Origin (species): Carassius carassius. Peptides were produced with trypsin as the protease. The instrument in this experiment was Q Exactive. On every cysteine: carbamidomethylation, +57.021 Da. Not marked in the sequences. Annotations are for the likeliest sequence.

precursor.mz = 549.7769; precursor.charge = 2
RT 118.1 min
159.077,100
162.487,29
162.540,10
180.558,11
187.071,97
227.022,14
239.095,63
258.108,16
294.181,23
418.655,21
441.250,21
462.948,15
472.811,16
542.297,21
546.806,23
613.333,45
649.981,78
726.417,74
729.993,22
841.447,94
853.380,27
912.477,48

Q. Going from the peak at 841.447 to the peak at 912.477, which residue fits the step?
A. The separation is 71.030, consistent with alanine (A) at residue mass 71.037.

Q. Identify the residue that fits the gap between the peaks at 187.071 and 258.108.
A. Gap: 71.037 | Match: alanine (A) | Residue mass: 71.037

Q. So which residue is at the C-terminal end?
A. K (lysine).

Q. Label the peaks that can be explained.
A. 159.077 a2, 187.071 b2, 258.108 b3, 294.181 y2, 441.250 y3, 542.297 y4, 613.333 y5, 726.417 y6, 841.447 y7, 912.477 y8

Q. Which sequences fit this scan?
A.
  DAADIATFFK [99%]

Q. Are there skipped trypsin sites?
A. There are none.